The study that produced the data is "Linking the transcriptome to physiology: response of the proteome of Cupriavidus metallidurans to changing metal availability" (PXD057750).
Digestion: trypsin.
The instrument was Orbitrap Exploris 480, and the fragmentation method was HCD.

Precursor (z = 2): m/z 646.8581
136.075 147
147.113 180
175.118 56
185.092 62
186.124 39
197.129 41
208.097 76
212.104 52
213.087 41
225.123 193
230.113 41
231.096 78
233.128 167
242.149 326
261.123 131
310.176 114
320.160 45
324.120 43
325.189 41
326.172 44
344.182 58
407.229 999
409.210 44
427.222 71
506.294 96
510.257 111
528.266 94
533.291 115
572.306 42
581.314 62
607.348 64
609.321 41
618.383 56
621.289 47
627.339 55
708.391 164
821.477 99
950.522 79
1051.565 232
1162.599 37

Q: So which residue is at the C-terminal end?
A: Residue: lysine (K).

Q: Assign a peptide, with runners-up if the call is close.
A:
* IQTELTTVPYK, probability 99%

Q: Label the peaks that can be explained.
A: y(1) at 147.113, y(2) at 310.176, y(3) at 407.229, y(4) at 506.294, y(5) at 607.348, y(6) at 708.391, y(7) at 821.477, y(8) at 950.522, y(9) at 1051.565, b(2) at 242.149, y(10)-NH3 at 1162.599, y(10)-H2O 2+ at 581.314, b(2)-NH3 at 225.123, b(3)-H2O at 325.189, b(3)-NH3 at 326.172, int(VP) at 197.129, int(QT-H2O) at 212.104, int(TE-H2O) at 213.087, int(QT) at 230.113, int(TE) at 231.096, int(PY-CO) at 233.128, int(PY) at 261.123, int(TEL) at 344.182, immonium Y at 136.075

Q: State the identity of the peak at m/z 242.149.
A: The ion at m/z 242.149 is b(2), corresponding to the first 2 residues (IQ), charge 1+.